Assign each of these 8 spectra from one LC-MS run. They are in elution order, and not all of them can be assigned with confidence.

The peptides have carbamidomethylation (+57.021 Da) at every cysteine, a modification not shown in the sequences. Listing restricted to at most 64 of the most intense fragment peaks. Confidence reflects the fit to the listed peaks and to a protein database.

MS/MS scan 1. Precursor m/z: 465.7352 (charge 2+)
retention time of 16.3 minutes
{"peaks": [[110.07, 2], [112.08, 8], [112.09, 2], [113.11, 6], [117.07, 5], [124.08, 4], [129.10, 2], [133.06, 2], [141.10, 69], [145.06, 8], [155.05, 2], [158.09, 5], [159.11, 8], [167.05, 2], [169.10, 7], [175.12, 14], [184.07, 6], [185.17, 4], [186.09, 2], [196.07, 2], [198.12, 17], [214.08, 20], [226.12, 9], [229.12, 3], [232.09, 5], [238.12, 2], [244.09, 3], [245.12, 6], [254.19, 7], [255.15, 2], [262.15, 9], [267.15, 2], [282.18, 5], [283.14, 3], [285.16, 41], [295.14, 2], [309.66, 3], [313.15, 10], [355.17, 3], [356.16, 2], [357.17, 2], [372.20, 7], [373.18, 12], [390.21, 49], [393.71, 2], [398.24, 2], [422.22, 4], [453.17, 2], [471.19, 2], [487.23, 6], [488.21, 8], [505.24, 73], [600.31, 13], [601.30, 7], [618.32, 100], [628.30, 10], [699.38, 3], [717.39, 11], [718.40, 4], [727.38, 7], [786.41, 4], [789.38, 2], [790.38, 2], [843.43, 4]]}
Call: SGS[-18.0106]VIDQSR
Assignment confidence: 90%
Close rivals: none found
Molecular formula: C37H63N13O15 | Error: -0.9 ppm | Source protein: Uromodulin (UMOD, P07911) | Precursor neutral mass: 929.456 Da
Peak annotations:
618.32  y5
505.24  y4
141.10  int. S[-18.0106]V-28
390.21  y3
285.16  a4
214.08  b3
175.12  y1
600.31  y5-18
373.18  y3-17
717.39  y6
313.15  b4
262.15  y2
226.12  int. GS[-18.0106]V
145.06  b2
488.21  y4-17
169.10  int. S[-18.0106]V
372.20  y3-18
601.30  y5-17
487.23  y4-18
245.12  y2-17
282.18  int. S[-18.0106]VI
158.09  y1-17
117.07  a2
786.41  y7
422.22  y8^2
843.43  y8
244.09  int. DQ
309.66  y5^2
699.38  y6-18
229.12  int. ID
112.09  Imm-R-17
196.07  b3-18
393.71  y7^2
295.14  b4-18
186.09  a3

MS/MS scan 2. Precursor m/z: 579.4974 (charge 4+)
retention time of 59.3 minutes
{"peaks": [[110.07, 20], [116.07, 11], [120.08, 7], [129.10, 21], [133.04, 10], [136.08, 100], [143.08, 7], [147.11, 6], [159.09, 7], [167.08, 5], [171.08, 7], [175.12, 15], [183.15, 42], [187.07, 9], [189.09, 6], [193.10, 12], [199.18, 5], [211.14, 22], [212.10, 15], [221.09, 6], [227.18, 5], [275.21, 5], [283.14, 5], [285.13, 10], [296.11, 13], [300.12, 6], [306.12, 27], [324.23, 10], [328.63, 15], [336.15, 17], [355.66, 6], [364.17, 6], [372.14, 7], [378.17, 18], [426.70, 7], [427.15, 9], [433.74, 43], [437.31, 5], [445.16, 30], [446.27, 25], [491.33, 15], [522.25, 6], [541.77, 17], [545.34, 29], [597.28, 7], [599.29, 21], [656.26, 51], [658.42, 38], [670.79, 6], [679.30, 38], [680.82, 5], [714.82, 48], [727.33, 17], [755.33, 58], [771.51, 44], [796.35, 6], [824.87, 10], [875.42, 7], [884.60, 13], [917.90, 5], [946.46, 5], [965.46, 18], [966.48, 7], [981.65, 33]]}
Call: STEYGEGYACDTDLRGW[+15.9949]YR
Assignment confidence: 70%
Close rivals: other (30%)
Precursor neutral mass: 2313.960 Da
Peak annotations:
136.08  Imm-Y
714.82  y11^2
433.74  y6^2
679.30  y10^2
599.29  y9^2
541.77  y8^2
175.12  y1
133.04  Imm-C(cam)
824.87  y13^2
597.28  y4
159.09  Imm-W
171.08  b2-18
300.12  b3-18
189.09  b2
670.79  y10-17^2
522.25  y3-18
796.35  y12^2
917.90  y15^2

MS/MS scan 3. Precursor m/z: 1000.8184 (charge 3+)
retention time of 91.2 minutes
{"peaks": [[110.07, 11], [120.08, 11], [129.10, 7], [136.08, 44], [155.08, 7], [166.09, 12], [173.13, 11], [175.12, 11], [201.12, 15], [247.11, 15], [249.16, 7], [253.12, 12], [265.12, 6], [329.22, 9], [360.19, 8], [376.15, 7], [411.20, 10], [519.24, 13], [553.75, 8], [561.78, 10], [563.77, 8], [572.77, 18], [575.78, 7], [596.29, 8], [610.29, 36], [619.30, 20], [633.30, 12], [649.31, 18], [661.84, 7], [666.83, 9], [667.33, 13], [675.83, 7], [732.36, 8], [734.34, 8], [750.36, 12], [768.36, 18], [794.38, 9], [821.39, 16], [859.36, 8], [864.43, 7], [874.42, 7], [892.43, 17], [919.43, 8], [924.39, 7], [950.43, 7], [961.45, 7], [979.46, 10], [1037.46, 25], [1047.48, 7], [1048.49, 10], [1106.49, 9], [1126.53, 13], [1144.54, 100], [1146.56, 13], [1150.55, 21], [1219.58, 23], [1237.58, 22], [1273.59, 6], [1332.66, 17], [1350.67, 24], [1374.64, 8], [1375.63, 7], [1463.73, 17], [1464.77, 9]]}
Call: LSGVQDGHQDISLLYTEPGAGQTHTAASF
Assignment confidence: 99%
Close rivals: none found
Molecular formula: C130H198N36O46 | Error: +2.4 ppm | Source protein: Collagen alpha-1(XVIII) chain (COL18A1, P39060) | Precursor neutral mass: 2999.433 Da
Peak annotations:
1144.54  y12
136.08  Imm-Y
610.29  b12-18^2
1037.46  b10
1350.67  b13
1219.58  b12-18
1237.58  b12
1150.55  b11
619.30  b12^2
572.77  y12^2
1463.73  b14
1332.66  b13-18
247.11  int. YT-18
201.12  b2
1126.53  y12-18
667.33  b13-17^2
519.24  b10^2
166.09  y1
253.12  y2
633.30  y6
110.07  Imm-H
120.08  Imm-F
173.13  a2
411.20  int. THTA
666.83  b13-18^2
794.38  b8
1374.64  y14
734.34  y7
563.77  y12-18^2
919.43  y9
864.43  b16^2
155.08  int. PG
1047.48  y11
575.78  b11^2
675.83  b13^2
1273.59  y13
265.12  int. YT

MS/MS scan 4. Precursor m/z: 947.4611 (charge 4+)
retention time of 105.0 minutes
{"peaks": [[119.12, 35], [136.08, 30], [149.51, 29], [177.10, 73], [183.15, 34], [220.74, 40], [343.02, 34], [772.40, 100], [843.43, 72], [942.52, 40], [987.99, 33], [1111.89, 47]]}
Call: GFSYLYGAWGRDYSPQHPNKGLYWVAPLNTDGR with an M+1 precursor
Assignment confidence: 55%
Close rivals: other (45%)
Precursor neutral mass: 3785.815 Da (M+1 peak)
Peak annotations:
772.40  y7
177.10  a2
843.43  y8
942.52  y9
136.08  Imm-Y

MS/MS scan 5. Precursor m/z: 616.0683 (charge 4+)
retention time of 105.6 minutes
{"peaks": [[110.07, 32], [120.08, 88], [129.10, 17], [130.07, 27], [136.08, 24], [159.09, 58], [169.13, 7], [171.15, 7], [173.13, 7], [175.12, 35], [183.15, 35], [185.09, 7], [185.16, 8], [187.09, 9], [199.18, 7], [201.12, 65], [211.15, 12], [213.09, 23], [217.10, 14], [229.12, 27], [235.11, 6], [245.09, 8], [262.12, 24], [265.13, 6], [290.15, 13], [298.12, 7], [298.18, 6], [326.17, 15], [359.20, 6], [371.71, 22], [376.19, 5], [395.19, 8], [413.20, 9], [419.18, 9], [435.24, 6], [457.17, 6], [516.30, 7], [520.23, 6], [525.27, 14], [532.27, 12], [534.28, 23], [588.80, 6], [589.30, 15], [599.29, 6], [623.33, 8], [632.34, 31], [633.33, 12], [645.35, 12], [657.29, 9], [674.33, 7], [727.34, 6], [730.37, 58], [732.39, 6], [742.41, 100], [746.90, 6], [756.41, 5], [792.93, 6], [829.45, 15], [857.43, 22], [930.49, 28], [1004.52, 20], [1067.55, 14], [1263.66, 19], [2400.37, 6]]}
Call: FNPN[+0.9840]ISWQPIPVHTVPITEDR
Assignment confidence: 85%
Close rivals: other (15%)
Molecular formula: C113H169N29O33 | Error: +0.1 ppm | Source protein: Lysosomal acid phosphatase (ACP2, P11117) | Precursor neutral mass: 2460.244 Da
Peak annotations:
120.08  Imm-F
201.12  int. IS
159.09  Imm-W
730.37  y6
183.15  int. PI-28
175.12  y1
110.07  Imm-H
632.34  y11^2
930.49  y8
229.12  int. N[+0.9840]I
262.12  b2
213.09  int. PN[+0.9840]
534.28  y9^2
857.43  b15-18^2
1263.66  y11
829.45  y7
326.17  int. PN[+0.9840]I
525.27  y9-18^2
1067.55  y9
290.15  y2
633.33  y5
211.15  int. PI
657.29  b6-17
413.20  int. PN[+0.9840]IS
419.18  y3
623.33  y11-18^2
245.09  b2-17
173.13  int. IS-28
185.09  int. PN[+0.9840]-28
792.93  y14-17^2
727.34  int. PN[+0.9840]ISWQ
457.17  b4-17
599.29  int. PN[+0.9840]ISW
435.24  int. PVHT
298.18  int. TVP

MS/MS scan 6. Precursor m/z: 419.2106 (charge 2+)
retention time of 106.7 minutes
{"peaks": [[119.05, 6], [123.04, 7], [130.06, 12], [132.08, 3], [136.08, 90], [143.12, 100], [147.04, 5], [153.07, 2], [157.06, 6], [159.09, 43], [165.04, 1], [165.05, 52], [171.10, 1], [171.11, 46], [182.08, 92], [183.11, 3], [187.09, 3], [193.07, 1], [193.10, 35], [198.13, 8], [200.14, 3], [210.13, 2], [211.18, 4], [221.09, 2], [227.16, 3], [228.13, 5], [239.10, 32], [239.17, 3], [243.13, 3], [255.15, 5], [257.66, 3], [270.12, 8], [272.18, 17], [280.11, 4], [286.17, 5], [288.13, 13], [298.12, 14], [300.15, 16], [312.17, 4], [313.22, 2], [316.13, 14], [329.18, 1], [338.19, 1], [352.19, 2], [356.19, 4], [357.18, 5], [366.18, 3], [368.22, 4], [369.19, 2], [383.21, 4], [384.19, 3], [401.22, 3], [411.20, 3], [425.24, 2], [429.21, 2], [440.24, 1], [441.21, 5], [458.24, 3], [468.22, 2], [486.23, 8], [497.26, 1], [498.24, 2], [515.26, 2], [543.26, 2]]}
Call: GLEWIGY
Assignment confidence: 90%
Close rivals: none found
Molecular formula: C41H56N8O11 | Error: -0.2 ppm | Precursor neutral mass: 836.407 Da
Peak annotations:
143.12  a2
182.08  y1
136.08  Imm-Y
171.11  b2
159.09  Imm-W
239.10  y2
300.15  b3
316.13  int. EW
298.12  int. EW-18
288.13  int. EW-28
486.23  b4
458.24  a4
243.13  int. LE
411.20  int. LEW-18
429.21  int. LEW
221.09  y2-18
352.19  y3
468.22  b4-18

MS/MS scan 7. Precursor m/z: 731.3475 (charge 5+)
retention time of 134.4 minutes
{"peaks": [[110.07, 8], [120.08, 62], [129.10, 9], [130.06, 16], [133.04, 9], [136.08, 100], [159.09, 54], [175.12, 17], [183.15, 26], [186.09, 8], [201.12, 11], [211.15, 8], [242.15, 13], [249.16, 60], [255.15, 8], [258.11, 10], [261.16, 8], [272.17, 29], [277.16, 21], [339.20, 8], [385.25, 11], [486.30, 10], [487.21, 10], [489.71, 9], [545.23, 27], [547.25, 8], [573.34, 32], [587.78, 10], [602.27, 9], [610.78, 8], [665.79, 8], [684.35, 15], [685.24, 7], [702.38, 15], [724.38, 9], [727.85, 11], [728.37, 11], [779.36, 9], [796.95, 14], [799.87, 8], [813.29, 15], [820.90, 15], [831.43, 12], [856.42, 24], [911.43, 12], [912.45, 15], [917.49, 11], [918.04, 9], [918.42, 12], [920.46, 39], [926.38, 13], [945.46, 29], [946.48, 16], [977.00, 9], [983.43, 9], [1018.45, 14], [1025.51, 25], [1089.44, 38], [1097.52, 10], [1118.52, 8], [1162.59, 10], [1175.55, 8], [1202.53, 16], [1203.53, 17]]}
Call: no reliable match
Precursor neutral mass: 3651.701 Da

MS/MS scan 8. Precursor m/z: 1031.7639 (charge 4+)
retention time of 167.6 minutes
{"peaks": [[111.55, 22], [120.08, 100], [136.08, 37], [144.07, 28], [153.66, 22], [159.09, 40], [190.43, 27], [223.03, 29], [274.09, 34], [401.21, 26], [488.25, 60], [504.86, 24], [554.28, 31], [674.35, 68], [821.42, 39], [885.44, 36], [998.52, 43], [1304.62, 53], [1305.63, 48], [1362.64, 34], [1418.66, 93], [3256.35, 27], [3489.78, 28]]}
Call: IPIDDLTMVVYDPDKGSNGTFLLSLGGPDAEAFSVSPER with an M+1 precursor
Assignment confidence: 55%
Close rivals: other (45%)
Precursor neutral mass: 4123.026 Da (M+1 peak)
Peak annotations:
120.08  Imm-F
1418.66  y14
674.35  y6
488.25  y4
1304.62  y12
998.52  b9
821.42  y7
136.08  Imm-Y
554.28  b5
401.21  y3

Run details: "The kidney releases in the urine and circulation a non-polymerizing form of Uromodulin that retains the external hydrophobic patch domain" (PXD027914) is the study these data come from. Species of origin: Homo sapiens. Conditions of this sample: material: urine; method: Orbitrap Exploris 480, FAIMS 3 compensation voltages, 180 min gradient. Proteins were cut into peptides with trypsin. Fragment ions were generated by HCD.